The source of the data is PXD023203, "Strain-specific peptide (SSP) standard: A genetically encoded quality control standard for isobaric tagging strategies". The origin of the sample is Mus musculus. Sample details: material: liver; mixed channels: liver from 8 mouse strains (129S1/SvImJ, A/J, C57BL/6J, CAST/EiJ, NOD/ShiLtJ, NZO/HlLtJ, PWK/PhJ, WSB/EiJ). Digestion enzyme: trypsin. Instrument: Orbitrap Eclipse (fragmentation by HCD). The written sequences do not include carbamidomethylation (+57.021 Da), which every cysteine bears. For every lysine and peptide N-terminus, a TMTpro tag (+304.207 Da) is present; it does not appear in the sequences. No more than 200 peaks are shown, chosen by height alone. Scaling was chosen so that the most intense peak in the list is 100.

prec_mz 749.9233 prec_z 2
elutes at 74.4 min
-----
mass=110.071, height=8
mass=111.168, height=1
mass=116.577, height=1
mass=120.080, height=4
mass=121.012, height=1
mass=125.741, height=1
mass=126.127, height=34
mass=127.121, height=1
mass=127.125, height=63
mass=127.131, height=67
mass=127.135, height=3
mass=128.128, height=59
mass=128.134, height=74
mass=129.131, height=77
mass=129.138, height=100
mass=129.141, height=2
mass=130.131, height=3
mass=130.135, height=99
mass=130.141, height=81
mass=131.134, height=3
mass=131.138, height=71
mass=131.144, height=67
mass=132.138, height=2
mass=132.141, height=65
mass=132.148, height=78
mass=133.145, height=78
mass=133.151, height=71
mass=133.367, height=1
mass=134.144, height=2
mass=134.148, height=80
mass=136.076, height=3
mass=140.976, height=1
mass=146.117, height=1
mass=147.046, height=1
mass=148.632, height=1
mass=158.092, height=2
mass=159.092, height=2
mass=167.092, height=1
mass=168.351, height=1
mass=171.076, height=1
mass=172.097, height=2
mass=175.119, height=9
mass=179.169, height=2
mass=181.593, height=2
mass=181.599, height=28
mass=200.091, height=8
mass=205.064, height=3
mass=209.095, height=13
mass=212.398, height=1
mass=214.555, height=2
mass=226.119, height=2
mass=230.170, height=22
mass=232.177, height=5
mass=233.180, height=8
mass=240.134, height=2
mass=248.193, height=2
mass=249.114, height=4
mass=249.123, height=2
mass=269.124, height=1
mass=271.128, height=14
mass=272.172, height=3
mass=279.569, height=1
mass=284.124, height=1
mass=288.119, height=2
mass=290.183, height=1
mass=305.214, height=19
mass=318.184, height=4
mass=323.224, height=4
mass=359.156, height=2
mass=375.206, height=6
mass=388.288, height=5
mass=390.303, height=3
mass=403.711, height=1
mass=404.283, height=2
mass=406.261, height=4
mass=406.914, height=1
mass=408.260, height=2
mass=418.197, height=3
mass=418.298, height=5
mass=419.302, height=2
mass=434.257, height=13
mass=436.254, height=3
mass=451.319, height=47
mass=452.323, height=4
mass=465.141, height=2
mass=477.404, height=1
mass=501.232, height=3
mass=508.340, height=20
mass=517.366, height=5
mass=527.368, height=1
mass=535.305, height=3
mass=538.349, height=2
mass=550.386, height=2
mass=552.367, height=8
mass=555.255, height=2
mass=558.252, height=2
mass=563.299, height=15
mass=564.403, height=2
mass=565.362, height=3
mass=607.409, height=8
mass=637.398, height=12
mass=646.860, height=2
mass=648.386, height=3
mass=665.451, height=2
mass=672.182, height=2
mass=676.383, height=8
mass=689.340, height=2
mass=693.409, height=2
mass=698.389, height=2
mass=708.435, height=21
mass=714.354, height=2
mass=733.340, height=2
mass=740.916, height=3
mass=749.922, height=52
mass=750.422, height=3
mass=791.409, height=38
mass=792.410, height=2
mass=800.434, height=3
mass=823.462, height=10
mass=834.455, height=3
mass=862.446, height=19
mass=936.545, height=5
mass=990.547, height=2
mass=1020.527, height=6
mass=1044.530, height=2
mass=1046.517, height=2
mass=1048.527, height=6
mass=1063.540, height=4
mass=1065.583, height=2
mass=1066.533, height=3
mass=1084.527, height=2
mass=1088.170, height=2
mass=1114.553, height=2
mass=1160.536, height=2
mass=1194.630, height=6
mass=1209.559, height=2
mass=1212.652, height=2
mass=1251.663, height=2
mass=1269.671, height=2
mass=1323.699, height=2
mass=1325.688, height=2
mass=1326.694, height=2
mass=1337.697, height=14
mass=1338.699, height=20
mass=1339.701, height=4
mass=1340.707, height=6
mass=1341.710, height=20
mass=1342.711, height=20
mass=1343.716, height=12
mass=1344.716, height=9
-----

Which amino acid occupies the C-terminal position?
Lysine (K).

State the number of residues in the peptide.
7 residues long.

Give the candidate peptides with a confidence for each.
EELDAWK
Probability correct: 99%

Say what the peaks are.
126.127 -> reporter; 127.121 -> reporter; 127.125 -> reporter; 127.131 -> reporter; 127.135 -> reporter; 128.128 -> reporter; 128.134 -> reporter; 129.131 -> reporter; 129.138 -> reporter; 129.141 -> reporter; 130.131 -> reporter; 130.135 -> reporter; 130.141 -> reporter; 131.134 -> reporter; 131.138 -> reporter; 131.144 -> reporter; 132.138 -> reporter; 132.141 -> reporter; 132.148 -> reporter; 133.145 -> reporter; 133.151 -> reporter; 134.144 -> reporter; 134.148 -> reporter; 159.092 -> immonium W; 305.214 -> cleaved tag; 406.261 -> a1; 434.257 -> b1; 451.319 -> y1; 452.323 -> y1 iso1; 535.305 -> a2; 563.299 -> b2; 637.398 -> y2; 648.386 -> a3; 676.383 -> b3; 708.435 -> y3; 740.916 -> parent-H2O^2+; 749.922 -> parent^2+; 750.422 -> parent^2+ iso1; 791.409 -> b4; 792.410 -> b4 iso1; 823.462 -> y4; 834.455 -> a5; 862.446 -> b5; 936.545 -> y5; 1020.527 -> a6; 1048.527 -> b6; 1065.583 -> y6